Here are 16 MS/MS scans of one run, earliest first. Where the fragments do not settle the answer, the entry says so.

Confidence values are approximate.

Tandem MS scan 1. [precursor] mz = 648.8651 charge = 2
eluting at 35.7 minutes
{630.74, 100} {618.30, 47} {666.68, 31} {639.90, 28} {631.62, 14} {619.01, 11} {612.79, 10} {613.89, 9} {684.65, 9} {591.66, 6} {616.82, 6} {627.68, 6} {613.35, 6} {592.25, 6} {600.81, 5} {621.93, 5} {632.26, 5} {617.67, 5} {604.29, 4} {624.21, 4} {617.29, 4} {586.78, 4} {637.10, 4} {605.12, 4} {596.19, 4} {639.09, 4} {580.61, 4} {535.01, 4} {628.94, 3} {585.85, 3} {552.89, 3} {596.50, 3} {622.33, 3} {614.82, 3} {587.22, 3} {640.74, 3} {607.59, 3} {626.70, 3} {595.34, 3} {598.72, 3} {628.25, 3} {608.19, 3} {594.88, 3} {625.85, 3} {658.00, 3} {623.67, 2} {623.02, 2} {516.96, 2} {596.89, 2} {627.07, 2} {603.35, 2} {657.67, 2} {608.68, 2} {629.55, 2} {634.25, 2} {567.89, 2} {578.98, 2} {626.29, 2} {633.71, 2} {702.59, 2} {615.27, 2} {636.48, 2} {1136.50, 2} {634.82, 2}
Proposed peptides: no peptide assigned
Measured neutral mass: 1295.716 Da

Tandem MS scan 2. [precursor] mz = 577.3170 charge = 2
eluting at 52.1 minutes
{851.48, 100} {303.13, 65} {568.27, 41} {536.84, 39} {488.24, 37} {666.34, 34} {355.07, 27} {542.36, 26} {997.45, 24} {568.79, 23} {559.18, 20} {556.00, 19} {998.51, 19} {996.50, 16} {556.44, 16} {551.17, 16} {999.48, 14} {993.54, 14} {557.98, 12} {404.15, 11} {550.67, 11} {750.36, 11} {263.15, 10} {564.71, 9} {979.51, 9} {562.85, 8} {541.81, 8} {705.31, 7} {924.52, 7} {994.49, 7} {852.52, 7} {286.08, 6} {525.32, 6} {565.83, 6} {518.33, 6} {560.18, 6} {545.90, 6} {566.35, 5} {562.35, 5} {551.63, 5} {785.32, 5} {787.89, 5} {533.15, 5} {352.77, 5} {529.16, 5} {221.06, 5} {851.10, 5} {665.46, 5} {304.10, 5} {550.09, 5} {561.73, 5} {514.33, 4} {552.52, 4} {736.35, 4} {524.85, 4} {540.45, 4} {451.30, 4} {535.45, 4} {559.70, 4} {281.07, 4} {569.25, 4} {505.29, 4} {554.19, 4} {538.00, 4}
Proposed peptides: unidentified
Measured neutral mass: 1152.619 Da

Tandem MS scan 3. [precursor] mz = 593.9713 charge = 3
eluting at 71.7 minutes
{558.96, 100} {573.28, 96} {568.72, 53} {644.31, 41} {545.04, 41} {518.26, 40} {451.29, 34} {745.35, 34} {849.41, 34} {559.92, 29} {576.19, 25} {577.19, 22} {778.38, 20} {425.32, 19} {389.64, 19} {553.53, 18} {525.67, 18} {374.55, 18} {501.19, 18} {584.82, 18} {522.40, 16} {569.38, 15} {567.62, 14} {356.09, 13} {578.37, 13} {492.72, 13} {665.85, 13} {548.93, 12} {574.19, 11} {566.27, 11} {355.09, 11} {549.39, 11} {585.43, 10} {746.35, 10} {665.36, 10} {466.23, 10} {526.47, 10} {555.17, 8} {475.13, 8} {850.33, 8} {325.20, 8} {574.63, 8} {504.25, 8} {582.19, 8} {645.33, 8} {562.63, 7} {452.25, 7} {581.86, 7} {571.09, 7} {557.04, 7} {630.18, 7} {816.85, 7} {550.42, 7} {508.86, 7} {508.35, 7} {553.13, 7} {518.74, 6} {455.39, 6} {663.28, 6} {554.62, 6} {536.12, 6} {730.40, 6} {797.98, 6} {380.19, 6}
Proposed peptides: {"[TMTpro]-C[Carbamidomethyl]ALEAWTAPETAR": 0.98}
Precursor error: -1.4 ppm
Organism: Streptomyces formicae
Measured neutral mass: 1778.892 Da
Residues the ladder does not order: C1-L3, P9-R13
Marked peaks: y5 (573.28), y6 (644.31), y7 (745.35), y8^2+ (466.23), y10^2+ (566.27), b4 (778.38), b5 (849.41), b7^2+ (568.72), a2 (508.35), b6^2+ or b2-H2O (518.26), y5 isotope (574.19), y6 isotope (645.33), y7 isotope (746.35), b5 isotope (850.33)

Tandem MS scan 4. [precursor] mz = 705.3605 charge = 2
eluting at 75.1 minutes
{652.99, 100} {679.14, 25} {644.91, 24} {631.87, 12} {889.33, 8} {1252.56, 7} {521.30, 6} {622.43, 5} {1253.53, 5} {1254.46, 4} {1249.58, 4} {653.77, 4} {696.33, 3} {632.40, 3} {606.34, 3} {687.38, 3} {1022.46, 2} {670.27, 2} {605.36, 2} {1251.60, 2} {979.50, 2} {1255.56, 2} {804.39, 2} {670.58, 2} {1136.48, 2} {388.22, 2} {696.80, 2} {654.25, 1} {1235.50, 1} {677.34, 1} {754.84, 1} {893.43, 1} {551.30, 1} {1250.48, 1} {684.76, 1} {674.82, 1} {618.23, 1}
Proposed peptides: {"[TMTpro]-TDWWENVR": 0.80}
Measured neutral mass: 1408.706 Da
Marked peaks: y3 (388.22), y6 (889.33), b2 (521.30), b4 (893.43), b5 (1022.46), a3 (679.14), prec-H2O^2+ (696.33)

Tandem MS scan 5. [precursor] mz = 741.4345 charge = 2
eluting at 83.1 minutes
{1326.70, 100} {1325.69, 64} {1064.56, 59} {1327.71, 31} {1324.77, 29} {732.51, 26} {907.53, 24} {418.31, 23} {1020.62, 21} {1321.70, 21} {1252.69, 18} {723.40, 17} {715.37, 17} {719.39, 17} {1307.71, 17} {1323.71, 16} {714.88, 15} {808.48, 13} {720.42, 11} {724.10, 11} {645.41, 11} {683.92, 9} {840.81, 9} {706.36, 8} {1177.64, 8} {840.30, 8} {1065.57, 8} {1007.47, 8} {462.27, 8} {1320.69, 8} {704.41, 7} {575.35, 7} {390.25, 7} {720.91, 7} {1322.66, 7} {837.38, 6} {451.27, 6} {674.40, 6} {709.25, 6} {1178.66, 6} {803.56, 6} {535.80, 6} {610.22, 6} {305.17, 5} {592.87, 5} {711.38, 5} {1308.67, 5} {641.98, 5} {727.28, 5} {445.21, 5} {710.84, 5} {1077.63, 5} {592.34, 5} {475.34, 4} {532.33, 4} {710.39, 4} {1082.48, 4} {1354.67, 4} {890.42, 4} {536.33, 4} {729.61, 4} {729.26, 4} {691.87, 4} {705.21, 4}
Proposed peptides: no confident match
Measured neutral mass: 1480.854 Da

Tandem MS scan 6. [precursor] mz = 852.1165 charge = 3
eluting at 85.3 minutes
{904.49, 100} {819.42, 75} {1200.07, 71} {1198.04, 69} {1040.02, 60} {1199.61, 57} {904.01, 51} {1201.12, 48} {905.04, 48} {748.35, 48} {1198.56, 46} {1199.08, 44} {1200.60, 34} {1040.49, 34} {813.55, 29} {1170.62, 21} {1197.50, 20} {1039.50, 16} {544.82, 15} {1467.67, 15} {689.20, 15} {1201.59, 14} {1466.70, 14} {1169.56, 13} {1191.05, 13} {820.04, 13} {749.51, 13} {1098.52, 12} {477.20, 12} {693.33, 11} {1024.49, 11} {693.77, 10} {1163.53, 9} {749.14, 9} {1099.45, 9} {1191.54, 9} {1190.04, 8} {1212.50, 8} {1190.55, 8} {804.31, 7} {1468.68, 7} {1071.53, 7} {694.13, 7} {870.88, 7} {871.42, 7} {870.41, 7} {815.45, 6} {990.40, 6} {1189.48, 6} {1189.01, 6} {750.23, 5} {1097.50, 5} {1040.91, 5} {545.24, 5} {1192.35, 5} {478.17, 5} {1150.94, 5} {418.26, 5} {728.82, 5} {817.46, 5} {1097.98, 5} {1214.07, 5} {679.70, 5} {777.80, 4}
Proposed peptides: {"[TMTpro]-GDGVDALRPAEAPWPARPFEV": 0.90}
Precursor error: -0.9 ppm
Organism: Streptomyces formicae
Measured neutral mass: 2553.328 Da
Residues the ladder does not order: G1-D2, G3-D5, L7-R8, P9-E11, P13-W14, P15-V21
Marked peaks: y7 (815.45), y9 (1098.52), y10 (1169.56), y13 (1466.70), y16^2+ (904.01), y19^2+ (1040.02), b2 (477.20), b5 (748.35), b6 (819.42), b8^2+ (544.82), b11^2+ (693.33), b12^2+ (728.82), b14^2+ (870.41), b8-NH3 (1071.53), b2 isotope (478.17), y9 isotope (1099.45), y13 isotope (1467.67)

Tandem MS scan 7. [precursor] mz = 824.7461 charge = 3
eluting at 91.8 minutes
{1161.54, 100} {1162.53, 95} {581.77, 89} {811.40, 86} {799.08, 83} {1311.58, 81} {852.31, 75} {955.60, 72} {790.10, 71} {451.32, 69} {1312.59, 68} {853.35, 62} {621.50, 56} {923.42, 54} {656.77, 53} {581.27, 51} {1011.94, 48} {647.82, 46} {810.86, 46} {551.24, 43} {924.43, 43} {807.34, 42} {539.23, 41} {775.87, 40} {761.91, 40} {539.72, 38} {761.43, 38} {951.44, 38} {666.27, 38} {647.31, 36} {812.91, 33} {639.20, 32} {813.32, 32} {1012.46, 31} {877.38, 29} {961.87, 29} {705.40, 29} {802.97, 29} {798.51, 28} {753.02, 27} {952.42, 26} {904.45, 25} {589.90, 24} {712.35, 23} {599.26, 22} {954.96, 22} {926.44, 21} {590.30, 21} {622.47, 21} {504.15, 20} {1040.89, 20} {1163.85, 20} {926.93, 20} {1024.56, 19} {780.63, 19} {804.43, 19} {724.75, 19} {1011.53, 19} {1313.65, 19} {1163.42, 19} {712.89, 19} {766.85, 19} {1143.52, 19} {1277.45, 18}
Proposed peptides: unassigned
Measured neutral mass: 2471.216 Da

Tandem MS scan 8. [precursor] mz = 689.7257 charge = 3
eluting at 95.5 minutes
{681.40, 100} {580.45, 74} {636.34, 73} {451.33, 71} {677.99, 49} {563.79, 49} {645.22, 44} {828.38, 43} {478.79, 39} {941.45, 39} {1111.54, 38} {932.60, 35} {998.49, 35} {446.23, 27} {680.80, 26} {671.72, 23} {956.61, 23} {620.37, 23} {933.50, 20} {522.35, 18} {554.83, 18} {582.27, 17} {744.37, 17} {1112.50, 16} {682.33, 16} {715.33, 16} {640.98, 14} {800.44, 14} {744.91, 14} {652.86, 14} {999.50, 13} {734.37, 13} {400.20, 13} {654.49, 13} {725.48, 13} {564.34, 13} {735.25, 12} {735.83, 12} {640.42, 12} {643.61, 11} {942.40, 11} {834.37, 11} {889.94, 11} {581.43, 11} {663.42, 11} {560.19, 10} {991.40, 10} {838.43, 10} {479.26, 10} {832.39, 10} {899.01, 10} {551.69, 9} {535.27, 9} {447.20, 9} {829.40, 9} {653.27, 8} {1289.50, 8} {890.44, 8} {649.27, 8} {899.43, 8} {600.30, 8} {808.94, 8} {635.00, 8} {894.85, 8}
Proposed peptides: none found
Measured neutral mass: 2066.155 Da

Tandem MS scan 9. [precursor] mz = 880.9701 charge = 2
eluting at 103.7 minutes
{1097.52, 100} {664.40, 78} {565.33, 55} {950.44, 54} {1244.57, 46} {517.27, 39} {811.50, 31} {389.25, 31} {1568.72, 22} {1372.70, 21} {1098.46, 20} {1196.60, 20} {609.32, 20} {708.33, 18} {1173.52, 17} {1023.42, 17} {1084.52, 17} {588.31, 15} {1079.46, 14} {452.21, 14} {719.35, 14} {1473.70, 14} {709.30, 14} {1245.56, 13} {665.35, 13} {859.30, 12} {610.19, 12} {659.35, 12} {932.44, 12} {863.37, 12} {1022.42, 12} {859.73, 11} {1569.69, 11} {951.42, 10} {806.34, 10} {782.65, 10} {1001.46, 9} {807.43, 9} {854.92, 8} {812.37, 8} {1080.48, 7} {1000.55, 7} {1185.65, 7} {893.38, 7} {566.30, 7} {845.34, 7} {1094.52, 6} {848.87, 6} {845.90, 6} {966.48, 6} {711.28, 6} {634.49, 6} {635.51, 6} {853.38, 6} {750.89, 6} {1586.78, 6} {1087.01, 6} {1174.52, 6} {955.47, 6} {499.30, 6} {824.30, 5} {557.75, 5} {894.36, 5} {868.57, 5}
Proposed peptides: no confident match
Measured neutral mass: 1759.926 Da

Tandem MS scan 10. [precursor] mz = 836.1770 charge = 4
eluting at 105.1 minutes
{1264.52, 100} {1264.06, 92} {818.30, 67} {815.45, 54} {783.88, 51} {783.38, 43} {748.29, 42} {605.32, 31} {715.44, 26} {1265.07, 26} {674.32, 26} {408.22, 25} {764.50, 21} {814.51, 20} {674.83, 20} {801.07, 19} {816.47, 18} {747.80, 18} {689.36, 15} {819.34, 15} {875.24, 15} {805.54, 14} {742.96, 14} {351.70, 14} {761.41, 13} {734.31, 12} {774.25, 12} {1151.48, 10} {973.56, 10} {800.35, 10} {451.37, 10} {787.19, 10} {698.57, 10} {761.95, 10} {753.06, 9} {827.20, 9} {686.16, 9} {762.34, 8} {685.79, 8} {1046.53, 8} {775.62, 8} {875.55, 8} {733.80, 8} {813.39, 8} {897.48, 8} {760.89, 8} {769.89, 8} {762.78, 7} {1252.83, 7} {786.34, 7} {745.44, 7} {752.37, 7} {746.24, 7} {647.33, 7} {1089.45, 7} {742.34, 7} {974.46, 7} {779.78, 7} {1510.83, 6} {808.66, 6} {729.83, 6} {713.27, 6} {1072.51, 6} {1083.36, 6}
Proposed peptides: {"[TMTpro]-WNPLPEPAPGTDFVAGLWTLGGNGDATQR": 0.90}
Precursor error: -0.4 ppm
Organism: Streptomyces formicae
Measured neutral mass: 3340.679 Da
Residues the ladder does not order: W1-N2, P5-E6, P7-F13, V14-W18, T19-L20, G24-R29
Marked peaks: y6 (647.33), y7 (761.41), y8 (818.30), y9 (875.24), y11 (1089.45), y16^2+ (808.66), y23^2+ (1151.48), y25^2+ (1264.52), b2 (605.32), b3^2+ (351.70), b4 (815.45), b4^2+ (408.22), y8-H2O (800.35), y11-NH3 (1072.51), a3 (674.32), b4 isotope (816.47), y8 isotope (819.34)

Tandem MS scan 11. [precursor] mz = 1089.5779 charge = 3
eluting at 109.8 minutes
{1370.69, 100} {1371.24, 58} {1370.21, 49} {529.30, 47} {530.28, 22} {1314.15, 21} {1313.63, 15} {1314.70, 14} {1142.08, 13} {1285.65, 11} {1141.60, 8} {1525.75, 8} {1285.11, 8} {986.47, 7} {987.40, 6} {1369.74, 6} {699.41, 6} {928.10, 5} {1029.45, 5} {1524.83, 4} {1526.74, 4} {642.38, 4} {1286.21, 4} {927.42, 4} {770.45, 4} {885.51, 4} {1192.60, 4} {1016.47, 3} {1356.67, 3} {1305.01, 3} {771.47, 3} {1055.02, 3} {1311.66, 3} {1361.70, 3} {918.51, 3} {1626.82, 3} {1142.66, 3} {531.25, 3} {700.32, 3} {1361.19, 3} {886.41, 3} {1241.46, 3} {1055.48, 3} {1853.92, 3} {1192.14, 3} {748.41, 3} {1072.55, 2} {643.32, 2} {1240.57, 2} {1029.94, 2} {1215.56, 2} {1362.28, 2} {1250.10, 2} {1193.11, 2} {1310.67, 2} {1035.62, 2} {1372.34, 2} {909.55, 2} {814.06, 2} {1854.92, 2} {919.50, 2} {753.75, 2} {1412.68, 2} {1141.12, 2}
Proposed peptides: {"[TMTpro]-WGTVGLSSFATLTQVDTLVTDAGLPADAR": 0.90}
Precursor error: -1.1 ppm
Organism: Streptomyces formicae
Measured neutral mass: 3265.712 Da
Residues the ladder does not order: W1-V4, G5-L6, S7-A10, T11-L12, T13-V19, P25-R29
Marked peaks: y5 (529.30), y6 (642.38), y7 (699.41), y8 (770.45), y9 (885.51), y10 (986.47), b4 (748.41), b6 (918.51), b10 (1310.67), b12 (1524.83), b19^2+ (1141.60), b23^2+ (1313.63), b24^2+ (1370.21), y6 isotope (643.32), y7 isotope (700.32), y9 isotope (886.41), b6 isotope (919.50)

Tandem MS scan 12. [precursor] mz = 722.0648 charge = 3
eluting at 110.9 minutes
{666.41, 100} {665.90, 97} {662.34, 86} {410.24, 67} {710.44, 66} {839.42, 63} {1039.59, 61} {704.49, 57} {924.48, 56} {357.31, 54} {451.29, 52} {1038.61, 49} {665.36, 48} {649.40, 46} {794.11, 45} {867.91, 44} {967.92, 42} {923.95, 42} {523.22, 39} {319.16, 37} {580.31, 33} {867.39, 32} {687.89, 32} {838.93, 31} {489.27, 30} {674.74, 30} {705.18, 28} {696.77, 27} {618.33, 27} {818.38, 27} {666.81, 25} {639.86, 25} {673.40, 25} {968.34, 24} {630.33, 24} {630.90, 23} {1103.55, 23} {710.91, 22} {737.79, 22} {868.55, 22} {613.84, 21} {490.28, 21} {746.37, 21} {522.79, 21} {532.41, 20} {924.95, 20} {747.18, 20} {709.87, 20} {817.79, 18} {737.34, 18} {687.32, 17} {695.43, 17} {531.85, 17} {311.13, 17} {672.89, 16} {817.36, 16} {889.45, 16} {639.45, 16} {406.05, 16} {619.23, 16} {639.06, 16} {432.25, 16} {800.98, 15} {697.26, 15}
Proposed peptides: {"[TMTpro]-TDLLDTVLTAAQEGLSGR": 0.90}
Precursor error: +0.8 ppm
Organism: Streptomyces formicae
Measured neutral mass: 2163.173 Da
Residues the ladder does not order: T1-T9, S16-R18
Marked peaks: y3 (319.16), y4 (432.25), y5 (489.27), y6 (618.33), y7 (746.37), y8 (817.36), b9^2+ (639.06), b10^2+ (674.74), b13^2+ (838.93), b14^2+ (867.39), b15^2+ (923.95), b10-H2O^2+ (665.36)

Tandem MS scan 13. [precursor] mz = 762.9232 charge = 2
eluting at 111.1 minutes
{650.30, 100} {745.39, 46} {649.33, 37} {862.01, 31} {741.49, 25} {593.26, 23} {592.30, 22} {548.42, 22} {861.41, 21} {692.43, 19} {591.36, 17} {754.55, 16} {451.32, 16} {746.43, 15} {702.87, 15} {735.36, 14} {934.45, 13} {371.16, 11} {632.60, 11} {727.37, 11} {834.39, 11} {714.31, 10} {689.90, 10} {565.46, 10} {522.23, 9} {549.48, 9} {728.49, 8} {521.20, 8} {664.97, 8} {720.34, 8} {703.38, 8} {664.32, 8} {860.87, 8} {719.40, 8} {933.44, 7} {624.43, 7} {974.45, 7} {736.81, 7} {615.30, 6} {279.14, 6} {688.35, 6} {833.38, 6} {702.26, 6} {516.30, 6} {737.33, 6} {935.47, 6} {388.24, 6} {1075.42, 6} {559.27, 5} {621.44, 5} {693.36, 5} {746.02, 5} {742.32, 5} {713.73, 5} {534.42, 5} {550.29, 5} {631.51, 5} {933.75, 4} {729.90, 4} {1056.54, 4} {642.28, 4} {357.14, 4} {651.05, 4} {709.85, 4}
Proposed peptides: unknown
Measured neutral mass: 1523.832 Da

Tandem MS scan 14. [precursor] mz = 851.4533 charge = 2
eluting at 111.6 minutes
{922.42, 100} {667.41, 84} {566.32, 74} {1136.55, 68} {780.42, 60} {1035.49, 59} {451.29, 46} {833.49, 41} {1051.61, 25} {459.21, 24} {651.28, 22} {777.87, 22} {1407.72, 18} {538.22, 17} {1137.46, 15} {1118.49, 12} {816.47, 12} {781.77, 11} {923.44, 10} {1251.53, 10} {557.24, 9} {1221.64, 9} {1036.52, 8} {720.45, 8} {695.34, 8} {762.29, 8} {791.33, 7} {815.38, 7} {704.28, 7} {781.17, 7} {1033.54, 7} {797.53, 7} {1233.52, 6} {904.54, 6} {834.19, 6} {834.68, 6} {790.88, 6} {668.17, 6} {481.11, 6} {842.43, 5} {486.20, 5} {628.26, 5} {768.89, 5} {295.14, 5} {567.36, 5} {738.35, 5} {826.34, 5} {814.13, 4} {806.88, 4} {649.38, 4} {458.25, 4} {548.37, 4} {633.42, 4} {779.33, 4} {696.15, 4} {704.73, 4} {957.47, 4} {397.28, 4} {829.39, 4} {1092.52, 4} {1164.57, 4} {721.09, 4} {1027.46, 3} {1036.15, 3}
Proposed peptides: none found
Measured neutral mass: 1700.892 Da

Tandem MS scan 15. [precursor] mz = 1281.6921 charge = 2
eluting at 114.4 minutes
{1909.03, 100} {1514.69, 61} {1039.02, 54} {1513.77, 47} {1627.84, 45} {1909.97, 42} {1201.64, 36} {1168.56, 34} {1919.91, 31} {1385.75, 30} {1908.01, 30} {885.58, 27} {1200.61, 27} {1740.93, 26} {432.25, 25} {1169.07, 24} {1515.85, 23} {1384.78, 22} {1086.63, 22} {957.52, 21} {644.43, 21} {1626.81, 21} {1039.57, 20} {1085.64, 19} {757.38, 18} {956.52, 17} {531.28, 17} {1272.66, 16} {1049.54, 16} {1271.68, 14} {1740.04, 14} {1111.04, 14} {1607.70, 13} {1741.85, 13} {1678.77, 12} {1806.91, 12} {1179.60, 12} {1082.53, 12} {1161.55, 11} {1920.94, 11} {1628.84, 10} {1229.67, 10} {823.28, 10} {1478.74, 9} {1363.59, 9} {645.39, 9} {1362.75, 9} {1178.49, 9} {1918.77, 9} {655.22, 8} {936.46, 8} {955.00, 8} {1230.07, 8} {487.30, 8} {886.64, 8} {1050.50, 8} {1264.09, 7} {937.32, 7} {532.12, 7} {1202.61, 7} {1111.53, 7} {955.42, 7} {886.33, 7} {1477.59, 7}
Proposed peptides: no confident match
Measured neutral mass: 2561.370 Da

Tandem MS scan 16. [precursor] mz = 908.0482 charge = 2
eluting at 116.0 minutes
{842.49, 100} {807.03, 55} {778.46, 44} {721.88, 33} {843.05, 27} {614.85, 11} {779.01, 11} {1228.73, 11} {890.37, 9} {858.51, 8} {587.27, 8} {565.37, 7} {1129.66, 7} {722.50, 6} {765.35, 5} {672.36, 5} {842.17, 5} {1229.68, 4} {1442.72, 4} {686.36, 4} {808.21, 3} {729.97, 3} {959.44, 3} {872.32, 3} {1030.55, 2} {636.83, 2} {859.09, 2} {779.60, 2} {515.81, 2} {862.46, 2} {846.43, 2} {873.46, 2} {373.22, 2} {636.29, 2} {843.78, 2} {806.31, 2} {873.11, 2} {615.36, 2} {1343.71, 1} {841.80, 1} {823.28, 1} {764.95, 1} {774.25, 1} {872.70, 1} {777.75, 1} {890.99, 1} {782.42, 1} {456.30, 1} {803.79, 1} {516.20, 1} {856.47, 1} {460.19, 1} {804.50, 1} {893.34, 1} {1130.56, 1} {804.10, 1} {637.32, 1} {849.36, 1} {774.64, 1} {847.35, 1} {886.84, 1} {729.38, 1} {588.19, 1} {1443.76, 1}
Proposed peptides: none found
Measured neutral mass: 1814.082 Da

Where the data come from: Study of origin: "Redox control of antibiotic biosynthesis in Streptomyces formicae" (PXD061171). The biological source of the sample is Streptomyces formicae. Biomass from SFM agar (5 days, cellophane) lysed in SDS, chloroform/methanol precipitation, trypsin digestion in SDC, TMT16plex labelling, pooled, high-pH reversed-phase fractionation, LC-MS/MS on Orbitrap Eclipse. Experimental condition: material: whole-cell biomass; medium: SFM agar; time: 5 days growth. Digest: trypsin. Instrument used: Orbitrap Eclipse. Fragmentation used: CID. Fragment tolerance: 0.5 m/z.